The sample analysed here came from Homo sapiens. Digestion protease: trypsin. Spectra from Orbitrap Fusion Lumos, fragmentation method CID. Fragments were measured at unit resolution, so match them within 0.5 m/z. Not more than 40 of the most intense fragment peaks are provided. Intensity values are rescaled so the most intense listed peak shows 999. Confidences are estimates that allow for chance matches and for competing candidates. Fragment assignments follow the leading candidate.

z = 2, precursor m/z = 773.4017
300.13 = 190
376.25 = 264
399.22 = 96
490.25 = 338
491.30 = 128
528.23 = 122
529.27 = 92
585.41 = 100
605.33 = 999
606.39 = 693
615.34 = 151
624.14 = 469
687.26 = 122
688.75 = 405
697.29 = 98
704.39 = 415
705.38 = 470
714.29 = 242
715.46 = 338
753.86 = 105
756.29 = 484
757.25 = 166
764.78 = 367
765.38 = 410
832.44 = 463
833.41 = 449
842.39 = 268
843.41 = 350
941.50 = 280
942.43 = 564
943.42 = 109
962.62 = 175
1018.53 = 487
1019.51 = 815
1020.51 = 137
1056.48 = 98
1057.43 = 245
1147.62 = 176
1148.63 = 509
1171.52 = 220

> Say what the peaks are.
300.13 is b3; 376.25 is y1; 399.22 is b4; 490.25 is y2; 491.30 is y2 isotope; 528.23 is b5; 585.41 is b6; 605.33 is y3; 624.14 is y9^2+; 704.39 is y4; 714.29 is b7; 765.38 is parent-NH3^2+; 832.44 is y5; 842.39 is b8; 941.50 is b9; 1018.53 is y7; 1056.48 is b10; 1147.62 is y8

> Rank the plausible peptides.
VAEVEGEQVDNK[TMT6plex] (prob. 99%)

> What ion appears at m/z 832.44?
The peak at m/z 832.44 belongs to y5, i.e. the last 5 residues (QVDNK), charge 1+.

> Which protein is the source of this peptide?
Mitochondrial proton/calcium exchanger protein (LETM1, O95202), residues 452 to 463.